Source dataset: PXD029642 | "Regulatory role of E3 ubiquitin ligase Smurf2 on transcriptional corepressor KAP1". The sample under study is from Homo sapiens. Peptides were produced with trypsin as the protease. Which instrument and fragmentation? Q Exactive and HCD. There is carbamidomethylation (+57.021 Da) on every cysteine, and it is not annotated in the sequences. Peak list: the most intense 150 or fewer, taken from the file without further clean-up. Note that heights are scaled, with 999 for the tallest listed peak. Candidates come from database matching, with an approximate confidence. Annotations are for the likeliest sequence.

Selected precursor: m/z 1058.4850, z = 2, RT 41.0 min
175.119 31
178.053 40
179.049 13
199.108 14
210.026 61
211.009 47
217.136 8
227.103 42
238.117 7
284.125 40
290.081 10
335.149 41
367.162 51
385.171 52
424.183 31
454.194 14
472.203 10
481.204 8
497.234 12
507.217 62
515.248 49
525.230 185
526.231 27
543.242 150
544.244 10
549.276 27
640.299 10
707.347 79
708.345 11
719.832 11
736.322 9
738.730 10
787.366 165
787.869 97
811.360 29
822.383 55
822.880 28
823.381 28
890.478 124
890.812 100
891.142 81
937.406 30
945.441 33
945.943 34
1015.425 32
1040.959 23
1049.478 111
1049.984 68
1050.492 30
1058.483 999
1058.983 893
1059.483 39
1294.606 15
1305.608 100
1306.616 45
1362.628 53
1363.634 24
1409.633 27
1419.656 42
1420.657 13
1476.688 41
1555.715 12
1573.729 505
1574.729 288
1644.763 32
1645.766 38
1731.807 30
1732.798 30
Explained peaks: 175.12: y(1) | 199.11: a(2) | 227.10: b(2) | 284.13: b(3) | 335.15: y(2) | 367.16: b(4)-H2O | 385.17: b(4) | 454.19: b(5)-H2O | 472.20: b(5) | 515.25: a(6) | 525.23: b(6)-H2O | 526.23: b(6)-H2O M+1 | 543.24: b(6) | 544.24: b(6) M+1 | 549.28: y(4) | 640.30: b(7) | 707.35: y(6) | 708.35: y(6) M+1 | 736.32: b(9)-H2O | 787.37: y(16)++ | 787.87: y(16)++ M+1 | 811.36: b(10) | 822.38: y(7) | 823.38: y(7) M+1 | 937.41: y(8) | 945.44: y(20)++ | 945.94: y(20)++ M+1 | 1049.48: precursor-H2O++ | 1049.98: precursor-H2O++ M+1 | 1050.49: precursor-H2O++ M+2 | 1058.48: precursor++ | 1058.98: precursor++ M+1 | 1059.48: precursor++ M+2 | 1294.61: b(15) | 1305.61: y(12) | 1306.62: y(12) M+1 | 1362.63: y(13) | 1363.63: y(13) M+1 | 1409.63: b(16) | 1419.66: y(14) | 1420.66: y(14) M+1 | 1476.69: y(15) | 1555.72: y(16)-H2O | 1573.73: y(16) | 1574.73: y(16) M+1 | 1644.76: y(17) | 1645.77: y(17) M+1 | 1731.81: y(18) | 1732.80: y(18) M+1
Proposed peptides:
1. PEGTSAPGGGPGTLDDSATICR	0.99
Molecular formula: C85H138N26O35S | Calculated monoisotopic mass: 2114.9539 Da | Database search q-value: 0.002 | Species: Homo sapiens | Observed mass: 2114.955 Da | Cleavage: one end was not made by the enzyme